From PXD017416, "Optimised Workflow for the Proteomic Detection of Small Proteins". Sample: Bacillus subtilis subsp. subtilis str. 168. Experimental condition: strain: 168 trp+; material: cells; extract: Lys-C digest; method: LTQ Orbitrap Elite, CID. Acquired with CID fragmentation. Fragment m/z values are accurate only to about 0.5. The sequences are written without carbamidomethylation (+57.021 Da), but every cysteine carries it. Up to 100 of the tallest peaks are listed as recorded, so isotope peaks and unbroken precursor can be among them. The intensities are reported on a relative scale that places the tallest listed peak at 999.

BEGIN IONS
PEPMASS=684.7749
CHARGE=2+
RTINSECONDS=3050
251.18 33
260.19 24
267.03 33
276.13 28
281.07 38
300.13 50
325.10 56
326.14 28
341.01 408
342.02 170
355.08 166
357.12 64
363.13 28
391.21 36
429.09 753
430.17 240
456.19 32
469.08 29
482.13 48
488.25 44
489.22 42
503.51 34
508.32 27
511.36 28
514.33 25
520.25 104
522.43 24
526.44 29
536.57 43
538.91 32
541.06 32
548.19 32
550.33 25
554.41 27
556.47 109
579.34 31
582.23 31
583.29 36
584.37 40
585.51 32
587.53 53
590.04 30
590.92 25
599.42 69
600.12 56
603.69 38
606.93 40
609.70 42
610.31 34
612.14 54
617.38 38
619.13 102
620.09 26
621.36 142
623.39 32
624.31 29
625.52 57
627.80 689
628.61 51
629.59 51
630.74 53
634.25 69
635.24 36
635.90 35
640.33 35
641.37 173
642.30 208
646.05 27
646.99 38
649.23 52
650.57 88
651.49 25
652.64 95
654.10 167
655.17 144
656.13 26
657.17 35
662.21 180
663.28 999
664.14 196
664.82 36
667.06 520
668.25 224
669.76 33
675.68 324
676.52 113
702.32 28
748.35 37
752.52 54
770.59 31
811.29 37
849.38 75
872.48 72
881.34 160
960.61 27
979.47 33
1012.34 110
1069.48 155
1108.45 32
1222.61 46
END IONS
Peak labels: y2 276.13, y3 391.21, y4 520.25, y5 621.36, y7 881.34, y8 1012.34, y9 1069.48, y11(2+) 627.80, b3 300.13, b4 357.12, b5 488.25, b6 617.38, b7 748.35, b8 849.38, parent-H2O(2+) 675.68
Top hit: [Carbamyl]-AGQGMEMTEDEK (confidence 80%)
Observed mass: 1367.535 Da